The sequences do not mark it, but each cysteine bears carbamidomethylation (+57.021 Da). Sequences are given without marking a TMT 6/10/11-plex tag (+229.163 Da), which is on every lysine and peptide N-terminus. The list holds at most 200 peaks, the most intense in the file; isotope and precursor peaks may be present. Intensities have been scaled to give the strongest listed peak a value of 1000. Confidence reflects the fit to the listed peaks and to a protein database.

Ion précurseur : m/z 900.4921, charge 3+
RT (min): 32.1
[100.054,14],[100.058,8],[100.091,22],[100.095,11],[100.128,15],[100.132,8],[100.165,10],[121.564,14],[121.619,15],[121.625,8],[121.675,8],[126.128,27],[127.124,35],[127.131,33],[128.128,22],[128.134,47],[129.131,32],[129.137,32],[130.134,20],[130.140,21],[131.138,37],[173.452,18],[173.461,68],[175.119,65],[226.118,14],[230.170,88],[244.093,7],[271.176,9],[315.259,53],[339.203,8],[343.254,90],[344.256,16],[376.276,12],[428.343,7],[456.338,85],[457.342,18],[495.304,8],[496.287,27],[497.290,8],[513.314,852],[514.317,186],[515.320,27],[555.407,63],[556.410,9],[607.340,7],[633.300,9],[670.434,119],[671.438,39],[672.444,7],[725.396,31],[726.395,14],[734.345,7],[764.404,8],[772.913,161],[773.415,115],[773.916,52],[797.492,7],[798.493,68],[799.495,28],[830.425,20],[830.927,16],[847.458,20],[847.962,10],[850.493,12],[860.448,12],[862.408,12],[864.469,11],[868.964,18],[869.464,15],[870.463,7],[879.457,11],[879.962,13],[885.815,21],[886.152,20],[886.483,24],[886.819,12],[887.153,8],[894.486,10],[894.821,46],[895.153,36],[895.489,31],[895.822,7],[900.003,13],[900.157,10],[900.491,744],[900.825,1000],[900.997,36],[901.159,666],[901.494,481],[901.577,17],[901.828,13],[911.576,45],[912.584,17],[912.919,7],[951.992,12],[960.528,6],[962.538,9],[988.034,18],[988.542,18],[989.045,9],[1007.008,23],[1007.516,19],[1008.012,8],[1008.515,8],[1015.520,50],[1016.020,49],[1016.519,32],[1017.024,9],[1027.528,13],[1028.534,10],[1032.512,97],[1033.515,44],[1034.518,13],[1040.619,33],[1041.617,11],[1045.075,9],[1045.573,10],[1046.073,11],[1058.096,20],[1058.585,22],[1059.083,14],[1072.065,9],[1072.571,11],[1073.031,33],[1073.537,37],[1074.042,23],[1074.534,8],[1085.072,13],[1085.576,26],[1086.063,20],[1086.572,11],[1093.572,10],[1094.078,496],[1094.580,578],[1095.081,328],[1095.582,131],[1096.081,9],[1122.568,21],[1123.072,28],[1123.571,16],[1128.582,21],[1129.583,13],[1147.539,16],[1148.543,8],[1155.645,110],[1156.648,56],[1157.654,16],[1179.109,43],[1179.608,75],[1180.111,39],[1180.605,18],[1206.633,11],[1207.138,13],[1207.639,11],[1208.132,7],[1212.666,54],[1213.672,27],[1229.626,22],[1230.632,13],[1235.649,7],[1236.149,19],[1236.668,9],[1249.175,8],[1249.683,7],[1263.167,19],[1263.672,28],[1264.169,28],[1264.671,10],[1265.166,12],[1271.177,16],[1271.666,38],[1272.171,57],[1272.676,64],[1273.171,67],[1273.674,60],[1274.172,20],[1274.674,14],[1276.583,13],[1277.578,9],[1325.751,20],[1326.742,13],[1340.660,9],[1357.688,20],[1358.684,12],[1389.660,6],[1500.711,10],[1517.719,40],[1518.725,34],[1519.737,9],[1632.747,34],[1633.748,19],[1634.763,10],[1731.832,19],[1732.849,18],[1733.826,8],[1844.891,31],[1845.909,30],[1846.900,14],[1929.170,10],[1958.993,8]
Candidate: ILVDQIEDGIQTTYRPDPQLR (prob. 99%)
Molecular formula: C116[13C]4H196N31[15N]O38
Precursor error: +1.9 ppm
Cleavages seen: 14 of 20
Precursor neutral mass: 2698.454 Da
Fragment ions: 900.825 is p+++ isotope, 513.314 is y4, 900.491 is p+++, 901.159 is p+++ 2nd isotope, 1094.580 is b17++ isotope, 1094.078 is b17++, 901.494 is p+++ 3rd isotope, 1095.081 is b17++ 2nd isotope, 514.317 is y4 isotope, 772.913 is y13++, 1095.582 is b17++ 3rd isotope, 670.434 is b4, 773.415 is y13++ isotope, 1155.645 is b8, 343.254 is b1, 230.170 is whole tag, 456.338 is b2, 1179.608 is y20++ isotope, 798.493 is b5, 175.119 is y1, 555.407 is b3, 1156.648 is b8 isotope, 1212.666 is b9, 315.259 is a1, 773.916 is y13++ 2nd isotope, 1015.520 is y17++, 1016.020 is y17++ isotope, 128.134 is tag reporter, 894.821 is p-NH3+++, 911.576 is b6, 1179.109 is y20++, 1180.111 is y20++ 2nd isotope, 671.438 is b4 isotope, 1073.537 is y18++ isotope, 131.138 is tag reporter, 895.153 is p-NH3+++ isotope, 127.124 is tag reporter, 127.131 is tag reporter, 1040.619 is b7, 1073.031 is y18++, 129.131 is tag reporter, 1016.519 is y17++ 2nd isotope, 129.137 is tag reporter, 725.396 is y6, 895.489 is p-NH3+++ 2nd isotope, 799.495 is b5 isotope, 1263.672 is b20++ isotope, 1264.169 is b20++ 2nd isotope, 1123.072 is y19++ isotope, 496.287 is y4-NH3, 515.320 is y4 2nd isotope, 126.128 is tag reporter, 1213.672 is b9 isotope, 1085.576 is b17-H2O++ isotope, 1007.008 is y17-NH3++, 1074.042 is y18++ 2nd isotope, 128.128 is tag reporter, 1229.626 is y10-NH3, 1122.568 is y19++, 1128.582 is y9-NH3, 130.140 is tag reporter, 1357.688 is y11-NH3, 830.425 is y14++, 1325.751 is b10, 130.134 is tag reporter, 1263.167 is b20++, 1007.516 is y17-NH3++ isotope, 457.342 is b2 isotope, 988.034 is b15++, 1180.605 is y20++ 3rd isotope, 988.542 is b15++ isotope, 912.584 is b6 isotope, 1157.654 is b8 2nd isotope, 1123.571 is y19++ 2nd isotope, 830.927 is y14++ isotope, 344.256 is b1 isotope, 226.118 is int. PQ, 726.395 is y6 isotope, 1207.138 is b19++ isotope, 1085.072 is b17-H2O++, 1129.583 is y9-NH3 isotope, 1027.528 is y8-NH3, 1230.632 is y10-NH3 isotope, 1358.684 is y11-NH3 isotope, 1206.633 is b19++, 1207.639 is b19++ 2nd isotope, 864.469 is y7-NH3, 1041.617 is b7 isotope, 894.486 is p-H2O+++, 1028.534 is y8-NH3 isotope, 1264.671 is b20++ 3rd isotope, 989.045 is b15++ 2nd isotope, 556.410 is b3 isotope, 1017.024 is y17++ 3rd isotope, 271.176 is y2-NH3, 1008.012 is y17-NH3++ 2nd isotope, 339.203 is int. PQL, 1008.515 is y17-NH3++ 3rd isotope, 497.290 is y4-NH3 isotope, 764.404 is y13-NH3++, 495.304 is y4-H2O, 244.093 is int. DQ, 1208.132 is b19++ 3rd isotope, 672.444 is b4 2nd isotope, 428.343 is a2, 895.822 is p-NH3+++ 3rd isotope

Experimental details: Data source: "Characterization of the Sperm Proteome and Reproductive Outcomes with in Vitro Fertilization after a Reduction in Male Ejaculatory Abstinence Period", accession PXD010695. The biological material was derived from Homo sapiens. The digest was prepared with trypsin. Spectra were recorded on Orbitrap Fusion using HCD fragmentation.